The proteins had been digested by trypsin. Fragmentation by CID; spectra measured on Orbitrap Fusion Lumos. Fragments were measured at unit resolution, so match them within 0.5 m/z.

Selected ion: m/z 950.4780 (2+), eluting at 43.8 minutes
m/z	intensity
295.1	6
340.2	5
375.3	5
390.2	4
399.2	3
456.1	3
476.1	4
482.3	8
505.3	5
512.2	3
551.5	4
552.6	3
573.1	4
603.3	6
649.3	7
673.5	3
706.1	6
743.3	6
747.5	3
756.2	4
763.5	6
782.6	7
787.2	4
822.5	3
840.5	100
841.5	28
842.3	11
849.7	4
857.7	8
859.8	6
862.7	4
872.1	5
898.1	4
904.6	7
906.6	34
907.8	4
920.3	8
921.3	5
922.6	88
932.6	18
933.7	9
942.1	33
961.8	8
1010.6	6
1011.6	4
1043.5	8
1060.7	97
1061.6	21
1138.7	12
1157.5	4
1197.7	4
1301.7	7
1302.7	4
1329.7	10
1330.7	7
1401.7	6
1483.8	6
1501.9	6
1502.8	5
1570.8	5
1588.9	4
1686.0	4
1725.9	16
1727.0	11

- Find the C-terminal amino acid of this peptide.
  It is arginine (R).

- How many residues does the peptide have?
  Its length is 18 residues.

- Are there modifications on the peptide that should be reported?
  No.

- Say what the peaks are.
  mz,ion
399.2,y3+
822.5,b8-H2O+
840.5,b8+
841.5,b8+ isotope
922.6,b9-NH3+
1010.6,b10+
1011.6,b10+ isotope
1043.5,y10-NH3+
1060.7,y10+
1061.6,y10+ isotope
1138.7,b12+
1301.7,b13+
1302.7,b13+ isotope
1329.7,y13+
1330.7,y13+ isotope
1483.8,b15-H2O+
1501.9,b15+
1502.8,b15+ isotope
1570.8,b16-H2O+
1588.9,b16+
1725.9,b17+
1727.0,b17+ isotope

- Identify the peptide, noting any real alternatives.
  YGPPRPGDVAGAYTVSHR (0.99)

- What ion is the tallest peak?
  The peak at m/z 840.5 is assigned to b8+, which represents the first 8 residues (YGPPRPGD), charge 1+.